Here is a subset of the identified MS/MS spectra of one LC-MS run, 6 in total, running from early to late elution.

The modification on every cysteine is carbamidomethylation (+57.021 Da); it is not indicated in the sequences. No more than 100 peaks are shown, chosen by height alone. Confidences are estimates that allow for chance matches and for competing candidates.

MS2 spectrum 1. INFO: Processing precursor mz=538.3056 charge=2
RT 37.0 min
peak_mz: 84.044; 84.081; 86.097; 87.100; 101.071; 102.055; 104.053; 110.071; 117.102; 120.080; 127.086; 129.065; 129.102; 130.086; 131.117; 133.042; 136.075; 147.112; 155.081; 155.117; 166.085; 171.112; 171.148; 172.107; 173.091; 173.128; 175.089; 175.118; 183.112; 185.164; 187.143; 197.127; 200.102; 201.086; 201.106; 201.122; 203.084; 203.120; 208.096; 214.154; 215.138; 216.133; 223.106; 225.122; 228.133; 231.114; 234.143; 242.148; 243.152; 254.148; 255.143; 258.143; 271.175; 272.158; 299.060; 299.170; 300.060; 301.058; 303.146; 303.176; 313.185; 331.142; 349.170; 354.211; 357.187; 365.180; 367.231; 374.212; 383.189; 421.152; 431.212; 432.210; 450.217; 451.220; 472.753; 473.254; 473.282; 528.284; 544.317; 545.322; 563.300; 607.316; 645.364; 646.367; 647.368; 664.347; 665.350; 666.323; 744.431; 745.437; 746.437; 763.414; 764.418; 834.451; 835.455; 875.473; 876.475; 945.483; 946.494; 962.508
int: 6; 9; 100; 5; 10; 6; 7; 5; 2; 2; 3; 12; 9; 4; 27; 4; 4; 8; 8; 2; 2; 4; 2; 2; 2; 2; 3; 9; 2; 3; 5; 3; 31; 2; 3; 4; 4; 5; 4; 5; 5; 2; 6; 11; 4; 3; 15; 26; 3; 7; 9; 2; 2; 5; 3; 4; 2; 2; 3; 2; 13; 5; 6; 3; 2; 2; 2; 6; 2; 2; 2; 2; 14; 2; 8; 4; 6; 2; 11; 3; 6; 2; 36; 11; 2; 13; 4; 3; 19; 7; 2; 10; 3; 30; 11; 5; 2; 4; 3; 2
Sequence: IQAVTITDSK
Certainty: confident, 99%
Peak identities:
m/z 84.044: imm Q-NH3
m/z 84.081: imm K-NH3
m/z 86.097: imm L/I
m/z 87.100: imm L/I isotope
m/z 101.071: imm Q
m/z 129.102: y1-H2O
m/z 130.086: y1-NH3
m/z 147.112: y1
m/z 171.112: internal AV
m/z 173.128: internal VT-CO
m/z 183.112: internal VT-H2O
m/z 187.143: internal TI-CO
m/z 197.127: internal TI-H2O
m/z 201.122: internal VT
m/z 214.154: a2
m/z 215.138: internal TI
m/z 216.133: y2-H2O
m/z 225.122: b2-NH3
m/z 234.143: y2
m/z 242.148: b2
m/z 243.152: b2 isotope
m/z 254.148: internal AVT-H2O
m/z 272.158: internal AVT
m/z 299.170: internal QAV
m/z 313.185: b3
m/z 349.170: y3
m/z 431.212: internal TITD
m/z 450.217: y4
m/z 451.220: y4 isotope
m/z 472.753: y9-H2O(2+)
m/z 473.254: y9-H2O(2+) isotope
m/z 563.300: y5
m/z 664.347: y6
m/z 665.350: y6 isotope
m/z 763.414: y7
m/z 764.418: y7 isotope
m/z 834.451: y8
m/z 835.455: y8 isotope
m/z 945.483: y9-NH3
m/z 946.494: y9-NH3 isotope
m/z 962.508: y9
Probable co-eluting peptide: GAAMVTAVAQR (2+, m/z 537.79): b2 129.065, y1 175.118, b3 200.102, y2 303.176, b4 331.142, y3 374.212, y4 473.282, y5 544.317, y6 645.364, y7 744.431, y8 875.473

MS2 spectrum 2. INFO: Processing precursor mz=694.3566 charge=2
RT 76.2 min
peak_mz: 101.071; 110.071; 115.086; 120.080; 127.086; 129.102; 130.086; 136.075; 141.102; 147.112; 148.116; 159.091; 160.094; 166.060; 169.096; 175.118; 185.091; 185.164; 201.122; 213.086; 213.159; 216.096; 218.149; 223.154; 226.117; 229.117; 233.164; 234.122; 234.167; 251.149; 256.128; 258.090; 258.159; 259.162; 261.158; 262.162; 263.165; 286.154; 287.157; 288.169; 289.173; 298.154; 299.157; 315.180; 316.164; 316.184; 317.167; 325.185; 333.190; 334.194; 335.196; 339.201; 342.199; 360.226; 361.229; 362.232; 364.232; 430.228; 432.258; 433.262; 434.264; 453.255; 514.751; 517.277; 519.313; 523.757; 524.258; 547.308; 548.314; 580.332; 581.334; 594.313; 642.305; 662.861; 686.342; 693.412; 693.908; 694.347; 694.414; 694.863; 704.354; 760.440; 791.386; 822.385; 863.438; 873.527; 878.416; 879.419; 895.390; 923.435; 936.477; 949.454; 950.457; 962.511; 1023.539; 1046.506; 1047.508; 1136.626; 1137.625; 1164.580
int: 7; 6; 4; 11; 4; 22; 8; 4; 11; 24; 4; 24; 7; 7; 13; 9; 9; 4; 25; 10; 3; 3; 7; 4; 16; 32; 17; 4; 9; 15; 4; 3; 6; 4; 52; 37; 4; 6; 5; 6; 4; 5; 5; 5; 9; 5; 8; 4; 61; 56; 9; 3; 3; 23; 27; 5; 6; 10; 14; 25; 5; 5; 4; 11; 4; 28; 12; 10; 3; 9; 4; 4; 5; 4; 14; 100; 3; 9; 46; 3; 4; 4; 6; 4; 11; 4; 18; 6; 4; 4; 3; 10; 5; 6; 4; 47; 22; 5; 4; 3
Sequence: DLLPASSGEEITR
Certainty: confident, 99%
Peak identities:
m/z 175.118: y1
m/z 201.122: a2
m/z 229.117: b2
m/z 256.128: internal PAS
m/z 342.199: b3
m/z 514.751: y10-H2O(2+)
m/z 523.757: y10(2+)
m/z 524.258: y10(2+) isotope
m/z 686.342: y6-H2O
m/z 704.354: y6
m/z 791.386: y7
m/z 878.416: y8
m/z 879.419: y8 isotope
m/z 949.454: y9
m/z 950.457: y9 isotope
m/z 1046.506: y10
m/z 1047.508: y10 isotope

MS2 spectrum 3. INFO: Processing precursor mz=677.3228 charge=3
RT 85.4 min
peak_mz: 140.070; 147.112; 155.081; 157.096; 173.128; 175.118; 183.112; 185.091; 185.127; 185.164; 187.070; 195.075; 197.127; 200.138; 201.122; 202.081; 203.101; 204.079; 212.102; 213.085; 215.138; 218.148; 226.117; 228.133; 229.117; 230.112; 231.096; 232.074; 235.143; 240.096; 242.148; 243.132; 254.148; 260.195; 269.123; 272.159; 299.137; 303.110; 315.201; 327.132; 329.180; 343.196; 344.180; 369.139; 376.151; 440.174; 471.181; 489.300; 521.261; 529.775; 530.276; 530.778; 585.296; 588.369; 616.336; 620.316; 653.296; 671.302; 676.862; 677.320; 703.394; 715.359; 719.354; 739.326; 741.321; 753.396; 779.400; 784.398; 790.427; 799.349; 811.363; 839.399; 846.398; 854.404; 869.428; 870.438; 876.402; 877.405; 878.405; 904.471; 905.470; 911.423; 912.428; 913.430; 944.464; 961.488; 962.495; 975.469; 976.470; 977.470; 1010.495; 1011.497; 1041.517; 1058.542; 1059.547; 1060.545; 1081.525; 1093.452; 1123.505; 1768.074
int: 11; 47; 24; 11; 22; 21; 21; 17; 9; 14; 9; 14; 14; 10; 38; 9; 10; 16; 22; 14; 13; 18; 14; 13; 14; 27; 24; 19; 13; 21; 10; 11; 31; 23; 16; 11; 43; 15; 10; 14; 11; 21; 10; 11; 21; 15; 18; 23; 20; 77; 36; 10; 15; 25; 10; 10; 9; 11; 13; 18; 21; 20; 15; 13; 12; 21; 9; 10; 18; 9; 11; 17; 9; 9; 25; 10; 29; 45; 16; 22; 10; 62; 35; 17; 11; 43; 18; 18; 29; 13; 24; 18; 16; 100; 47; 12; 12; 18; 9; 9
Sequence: YYTELCAAPGNSDVTQLK
Certainty: confident, 99%
Peak identities:
m/z 147.112: y1
m/z 226.117: internal APG
m/z 260.195: y2
m/z 269.123: internal PGN
m/z 299.137: a2
m/z 303.110: internal CAA
m/z 327.132: b2
m/z 329.180: internal VTQ
m/z 343.196: y6-H2O(2+)
m/z 344.180: internal TEL
m/z 471.181: internal PGNSD
m/z 489.300: y4
m/z 521.261: y10-NH3(2+)
m/z 529.775: y10(2+)
m/z 530.276: y10(2+) isotope
m/z 530.778: y10(2+) 2nd isotope
m/z 588.369: y5
m/z 677.320: parent(3+)
m/z 703.394: y6
m/z 790.427: y7
m/z 904.471: y8
m/z 905.470: y8 isotope
m/z 944.464: y9-NH3
m/z 961.488: y9
m/z 962.495: y9 isotope
m/z 1041.517: y10-NH3
m/z 1058.542: y10
m/z 1059.547: y10 isotope
m/z 1060.545: y10 2nd isotope
Probable co-eluting peptide: LSAAVGLCDTAFK (2+, m/z 676.85): b2 201.122, b3 272.159, y6 741.321, y7 854.404, y8 911.423, y9 1010.495, y10 1081.525

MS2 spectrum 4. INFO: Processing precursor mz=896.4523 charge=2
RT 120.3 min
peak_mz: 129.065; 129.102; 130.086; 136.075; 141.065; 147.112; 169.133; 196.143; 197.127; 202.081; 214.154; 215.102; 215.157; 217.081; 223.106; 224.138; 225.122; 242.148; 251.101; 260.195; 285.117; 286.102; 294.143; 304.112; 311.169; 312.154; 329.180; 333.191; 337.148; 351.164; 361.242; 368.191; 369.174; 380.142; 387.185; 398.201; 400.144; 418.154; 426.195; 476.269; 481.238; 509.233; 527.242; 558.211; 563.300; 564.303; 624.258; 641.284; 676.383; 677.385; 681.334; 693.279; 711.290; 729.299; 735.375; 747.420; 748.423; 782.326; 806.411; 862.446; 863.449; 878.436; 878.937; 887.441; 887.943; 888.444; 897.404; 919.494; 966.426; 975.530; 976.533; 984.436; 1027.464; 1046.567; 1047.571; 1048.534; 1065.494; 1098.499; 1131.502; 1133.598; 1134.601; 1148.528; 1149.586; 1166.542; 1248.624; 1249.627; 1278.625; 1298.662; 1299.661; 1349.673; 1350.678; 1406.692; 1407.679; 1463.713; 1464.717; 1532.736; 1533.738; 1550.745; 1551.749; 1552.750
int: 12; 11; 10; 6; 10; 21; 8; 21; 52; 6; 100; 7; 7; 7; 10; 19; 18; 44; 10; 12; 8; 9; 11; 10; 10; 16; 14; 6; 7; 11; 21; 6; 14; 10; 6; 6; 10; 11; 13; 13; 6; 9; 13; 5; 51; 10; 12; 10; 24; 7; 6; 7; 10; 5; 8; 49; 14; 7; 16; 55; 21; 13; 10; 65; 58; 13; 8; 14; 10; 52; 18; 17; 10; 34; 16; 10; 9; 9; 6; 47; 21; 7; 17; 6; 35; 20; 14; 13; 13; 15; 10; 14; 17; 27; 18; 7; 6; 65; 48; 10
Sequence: QLSGGTDSALDALSDTLK
Certainty: confident, 99%
Peak identities:
m/z 129.102: y1-H2O
m/z 130.086: y1-NH3
m/z 147.112: y1
m/z 202.081: internal SGG
m/z 214.154: a2
m/z 215.157: a2 isotope
m/z 217.081: internal TD
m/z 224.138: b2-H2O
m/z 225.122: b2-NH3
m/z 242.148: b2
m/z 260.195: y2
m/z 286.102: internal TDS-H2O
m/z 304.112: internal TDS
m/z 311.169: b3-H2O
m/z 312.154: b3-NH3
m/z 329.180: b3
m/z 361.242: y3
m/z 368.191: b4-H2O
m/z 369.174: b4-NH3
m/z 387.185: internal DSAL
m/z 426.195: b5-NH3
m/z 476.269: y4
m/z 527.242: b6-NH3
m/z 563.300: y5
m/z 564.303: y5 isotope
m/z 641.284: b7-H2O
m/z 676.383: y6
m/z 677.385: y6 isotope
m/z 729.299: b8-NH3
m/z 747.420: y7
m/z 748.423: y7 isotope
m/z 862.446: y8
m/z 863.449: y8 isotope
m/z 887.441: parent-H2O(2+)
m/z 887.943: parent-H2O(2+) isotope
m/z 888.444: parent-H2O(2+) 2nd isotope
m/z 975.530: y9
m/z 976.533: y9 isotope
m/z 1027.464: b11-H2O
m/z 1046.567: y10
m/z 1047.571: y10 isotope
m/z 1098.499: b12-H2O
m/z 1133.598: y11
m/z 1134.601: y11 isotope
m/z 1248.624: y12
m/z 1249.627: y12 isotope
m/z 1349.673: y13
m/z 1350.678: y13 isotope
m/z 1406.692: y14
m/z 1463.713: y15
m/z 1464.717: y15 isotope
m/z 1532.736: y16-H2O
m/z 1533.738: y16-H2O isotope
m/z 1550.745: y16
m/z 1551.749: y16 isotope
m/z 1552.750: y16 2nd isotope

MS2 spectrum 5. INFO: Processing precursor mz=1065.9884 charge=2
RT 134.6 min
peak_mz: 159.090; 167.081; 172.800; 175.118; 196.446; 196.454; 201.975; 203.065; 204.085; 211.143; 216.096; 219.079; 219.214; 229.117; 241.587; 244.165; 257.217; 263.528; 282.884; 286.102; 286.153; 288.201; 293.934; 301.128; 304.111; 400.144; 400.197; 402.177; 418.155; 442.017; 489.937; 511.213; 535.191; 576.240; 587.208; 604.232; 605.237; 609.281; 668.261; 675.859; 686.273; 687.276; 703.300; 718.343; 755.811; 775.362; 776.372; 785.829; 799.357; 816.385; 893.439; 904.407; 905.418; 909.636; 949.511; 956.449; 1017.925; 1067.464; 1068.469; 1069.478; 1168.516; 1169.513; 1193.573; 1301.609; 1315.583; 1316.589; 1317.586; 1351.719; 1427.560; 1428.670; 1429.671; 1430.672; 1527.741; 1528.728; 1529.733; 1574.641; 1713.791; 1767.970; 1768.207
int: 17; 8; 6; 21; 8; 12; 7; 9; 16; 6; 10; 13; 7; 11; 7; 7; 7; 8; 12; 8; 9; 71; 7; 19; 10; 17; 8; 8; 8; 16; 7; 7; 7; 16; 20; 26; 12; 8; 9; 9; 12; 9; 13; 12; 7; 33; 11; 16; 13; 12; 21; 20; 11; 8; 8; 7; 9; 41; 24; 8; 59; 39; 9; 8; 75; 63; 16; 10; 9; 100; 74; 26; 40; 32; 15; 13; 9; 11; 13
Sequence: SDTNWVLFTYEGNSNDIR
Certainty: confident, 99%
Peak identities:
m/z 159.090: imm W
m/z 175.118: y1
m/z 203.065: b2
m/z 216.096: internal TN
m/z 229.117: internal DI
m/z 286.102: b3-H2O
m/z 286.153: internal WV
m/z 288.201: y2
m/z 301.128: internal NW
m/z 304.111: b3
m/z 400.144: b4-H2O
m/z 400.197: internal NWV
m/z 402.177: internal TNW
m/z 418.155: b4
m/z 576.240: a5
m/z 587.208: b5-NH3
m/z 604.232: b5
m/z 605.237: b5 isotope
m/z 686.273: b6-NH3
m/z 687.276: b6-NH3 isotope
m/z 703.300: b6
m/z 718.343: y6
m/z 775.362: y7
m/z 776.372: y7 isotope
m/z 799.357: b7-NH3
m/z 816.385: b7
m/z 904.407: y8
m/z 905.418: y8 isotope
m/z 956.449: y16-NH3(2+)
m/z 1168.516: y10
m/z 1169.513: y10 isotope
m/z 1315.583: y11
m/z 1316.589: y11 isotope
m/z 1317.586: y11 2nd isotope
m/z 1428.670: y12
m/z 1429.671: y12 isotope
m/z 1430.672: y12 2nd isotope
m/z 1527.741: y13

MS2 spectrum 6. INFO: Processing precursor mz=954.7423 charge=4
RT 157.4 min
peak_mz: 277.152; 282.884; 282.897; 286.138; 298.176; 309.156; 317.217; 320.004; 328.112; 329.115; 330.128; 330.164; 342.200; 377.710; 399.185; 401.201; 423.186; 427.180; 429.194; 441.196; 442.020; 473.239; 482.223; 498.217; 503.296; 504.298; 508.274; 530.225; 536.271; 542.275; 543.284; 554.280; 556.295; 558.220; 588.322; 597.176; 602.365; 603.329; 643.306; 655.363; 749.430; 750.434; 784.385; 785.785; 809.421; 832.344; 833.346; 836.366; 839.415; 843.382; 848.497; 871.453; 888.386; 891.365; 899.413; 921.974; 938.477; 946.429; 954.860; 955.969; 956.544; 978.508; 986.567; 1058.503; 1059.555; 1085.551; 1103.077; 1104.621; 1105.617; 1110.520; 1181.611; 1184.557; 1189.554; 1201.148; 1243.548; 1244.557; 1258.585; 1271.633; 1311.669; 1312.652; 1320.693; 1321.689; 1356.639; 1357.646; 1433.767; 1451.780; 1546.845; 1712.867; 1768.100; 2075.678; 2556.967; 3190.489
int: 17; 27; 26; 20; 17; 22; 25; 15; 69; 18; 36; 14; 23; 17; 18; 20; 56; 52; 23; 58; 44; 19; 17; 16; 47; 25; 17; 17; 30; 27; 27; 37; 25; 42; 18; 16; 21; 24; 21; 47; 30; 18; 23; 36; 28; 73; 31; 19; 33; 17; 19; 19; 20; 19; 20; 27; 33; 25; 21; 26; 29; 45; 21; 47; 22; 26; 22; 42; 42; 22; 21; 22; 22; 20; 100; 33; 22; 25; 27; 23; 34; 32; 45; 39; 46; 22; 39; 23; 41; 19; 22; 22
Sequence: LIAEEVPGEFTQGDLLPDDVMILDTGAQVFVWIGK
Certainty: fairly confident, 90%
Peak identities:
m/z 286.138: internal GDL
m/z 317.217: y3
m/z 328.112: internal PDD
m/z 329.115: internal PDD isotope
m/z 330.128: internal AEE
m/z 330.164: internal LDT
m/z 342.200: internal DLL
m/z 427.180: internal PDDV
m/z 429.194: internal AEEV
m/z 441.196: internal LPDD
m/z 473.239: internal MILD
m/z 503.296: y4
m/z 504.298: y4 isotope
m/z 556.295: b5
m/z 558.220: internal PDDVM
m/z 602.365: y5
m/z 603.329: y11(2+)
m/z 655.363: b6
m/z 749.430: y6
m/z 750.434: y6 isotope
m/z 848.497: y7
m/z 938.477: b9
m/z 1085.551: b10
m/z 1104.621: y10
m/z 1105.617: y10 isotope
m/z 1320.693: y12
m/z 1321.689: y12 isotope
m/z 1433.767: y13
m/z 1546.845: y14
m/z 1712.867: b16

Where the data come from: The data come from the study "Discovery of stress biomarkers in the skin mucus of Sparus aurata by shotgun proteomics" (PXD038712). Organism(s): Sparus aurata. Conditions of this sample: material: skin mucus; treatment: hypoxia. The proteins had been digested by trypsin. The instrument was Q Exactive.